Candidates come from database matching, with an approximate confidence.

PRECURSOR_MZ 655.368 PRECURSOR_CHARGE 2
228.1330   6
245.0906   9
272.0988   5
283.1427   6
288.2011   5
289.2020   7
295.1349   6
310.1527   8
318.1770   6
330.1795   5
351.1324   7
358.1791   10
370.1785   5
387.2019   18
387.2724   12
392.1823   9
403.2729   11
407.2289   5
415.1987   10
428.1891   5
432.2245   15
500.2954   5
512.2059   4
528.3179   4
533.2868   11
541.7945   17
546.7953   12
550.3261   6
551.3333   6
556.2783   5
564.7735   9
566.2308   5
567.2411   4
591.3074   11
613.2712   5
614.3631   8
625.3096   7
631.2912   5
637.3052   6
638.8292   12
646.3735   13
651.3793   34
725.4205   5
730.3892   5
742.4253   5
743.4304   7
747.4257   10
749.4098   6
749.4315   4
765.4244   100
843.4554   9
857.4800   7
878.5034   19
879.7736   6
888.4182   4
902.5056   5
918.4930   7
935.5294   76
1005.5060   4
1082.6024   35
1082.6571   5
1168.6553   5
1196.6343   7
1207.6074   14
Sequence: LNFGINTYVIR
Estimated confidence: very strong
Runners-up: none in contention
Mods: none
Formula: C61H96N16O16
Explained intensity: 57%
From protein: Starch-binding associating with outer membrane (SAMN05444388_101373, A0A1M5GES7)
Organism: Flavobacterium johnsoniae
Stretches of unproven order: I10-R11
Explained peaks:
b2 228.1330
y2 288.2011
internal FGI 318.1770
b3-NH3 358.1791
y3 387.2724
b4-NH3 415.1987
b4 432.2245
y9-NH3++ 533.2868
y9++ 541.7945
y4 550.3261
p-H2O++ 646.3735
y5 651.3793
y6-H2O 747.4257
y6 765.4244
y7 878.5034
y8-NH3 918.4930
y8 935.5294
b9-NH3 1005.5060
y9 1082.6024
y10 1196.6343

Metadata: Origin (species): Flavobacterium johnsoniae. Recorded for this sample: medium: CYE medium. Protease: trypsin. Data acquired on timsTOF Pro.